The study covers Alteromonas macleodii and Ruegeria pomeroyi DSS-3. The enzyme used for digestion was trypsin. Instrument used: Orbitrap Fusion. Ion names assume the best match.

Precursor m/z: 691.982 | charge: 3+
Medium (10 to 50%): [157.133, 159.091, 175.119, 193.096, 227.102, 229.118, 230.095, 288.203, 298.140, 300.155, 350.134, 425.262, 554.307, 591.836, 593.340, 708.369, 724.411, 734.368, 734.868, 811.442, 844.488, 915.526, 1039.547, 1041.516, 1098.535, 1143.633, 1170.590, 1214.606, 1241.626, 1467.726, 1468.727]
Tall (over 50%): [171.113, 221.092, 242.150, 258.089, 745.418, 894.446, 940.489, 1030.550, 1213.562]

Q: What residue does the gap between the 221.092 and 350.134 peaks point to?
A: The match is glutamate (E): gap 129.042, residue mass 129.043.

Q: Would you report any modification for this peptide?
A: Yes. What should be reported: carbamidomethylation on C5.

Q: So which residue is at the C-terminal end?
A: R = arginine.

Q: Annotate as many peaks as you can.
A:
- y1 +R, 175.119
- y2 +I, 288.203
- y3 +H, 425.262
- y4 +E, 554.307
- y6 +GL, 724.411
- y7 +S, 811.442
- y8 +E, 940.489
- y9 +V, 1039.547
- y10 +M, 1170.590
- y11 +A, 1241.626
- y13 +PE, 1467.726
- y13^2+, 734.368
- b2 +YG, 221.092
- b3 +E, 350.134
- a2, 193.096
- int. PEA, 298.140
- int. GLE, 300.155
- y13^2+ M+1, 734.868
- y13 M+1, 1468.727

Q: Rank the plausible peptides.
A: {"YGEPC[Carbamidomethyl]PEAMVESGLEHIR": 0.99}

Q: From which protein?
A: 4-hydroxy-3-methylbut-2-en-1-yl diphosphate synthase (flavodoxin) (ispG, Q5LQ99, Ruegeria pomeroyi), residues 154 to 171.

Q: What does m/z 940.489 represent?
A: The peak at m/z 940.489 is the ion y8, which here means the last 8 residues (ESGLEHIR), charge 1+.

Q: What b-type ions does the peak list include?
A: b2 and b3.